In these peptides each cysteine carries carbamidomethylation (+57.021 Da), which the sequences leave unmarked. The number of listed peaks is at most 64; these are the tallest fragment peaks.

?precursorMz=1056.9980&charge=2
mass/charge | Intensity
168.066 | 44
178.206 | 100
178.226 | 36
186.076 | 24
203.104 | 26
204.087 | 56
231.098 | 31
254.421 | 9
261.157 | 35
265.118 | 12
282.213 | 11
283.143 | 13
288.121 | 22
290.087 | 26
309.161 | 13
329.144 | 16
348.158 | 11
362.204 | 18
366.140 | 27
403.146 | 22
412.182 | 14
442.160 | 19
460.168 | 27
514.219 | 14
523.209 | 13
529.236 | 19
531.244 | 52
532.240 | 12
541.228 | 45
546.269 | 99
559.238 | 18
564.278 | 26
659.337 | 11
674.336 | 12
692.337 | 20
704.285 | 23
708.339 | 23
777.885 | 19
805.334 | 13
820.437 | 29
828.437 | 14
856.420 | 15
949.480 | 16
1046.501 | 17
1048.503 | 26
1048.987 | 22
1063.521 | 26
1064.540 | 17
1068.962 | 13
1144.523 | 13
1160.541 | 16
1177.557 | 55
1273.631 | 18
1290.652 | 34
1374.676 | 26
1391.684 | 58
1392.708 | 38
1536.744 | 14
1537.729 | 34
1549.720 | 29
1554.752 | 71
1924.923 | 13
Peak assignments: 261.157: y2, 362.204: y3, 564.278: y4, 692.337: y5, 820.437: y6, 949.480: y7, 1063.521: y8, 1177.557: y9, 1290.652: y10, 1391.684: y11, 1554.752: y12, 777.885: y12++, 231.098: b2, 288.121: b3, 403.146: b4, 460.168: b5, 559.238: b6, 1549.720: b14, 546.269: y4-H2O, 674.336: y5-H2O, 1046.501: y8-NH3, 1160.541: y9-NH3, 1273.631: y10-NH3, 1374.676: y11-NH3, 1536.744: y12-H2O, 1537.729: y12-NH3, 442.160: b5-H2O, 541.228: b6-H2O, 704.285: b7-H2O, 805.334: b8-H2O, 203.104: a2, 531.244: a6, 265.118: YT internal, 329.144: GDGV internal
Suggested sequence: TEGDGVYTLNNEKQW(ox)TNK
Conf.: 90%
Modified residues: oxidation on W15
Formula: C90H137N25O34
Explained intensity: 61%
Bond coverage: 15 of 17
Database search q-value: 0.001
Stretches of unproven order: T1-E2, N17-K18

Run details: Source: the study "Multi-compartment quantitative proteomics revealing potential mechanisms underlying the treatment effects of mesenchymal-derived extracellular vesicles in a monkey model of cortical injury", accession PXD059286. Origin (species): Macaca mulatta. Sample conditions: material: depleted plasma; health: cortical injury of primary motor cortex; time: 14 days after injury (before second infusion). Cleaved with trypsin. Instrument = Orbitrap Fusion Lumos; fragmentation = HCD.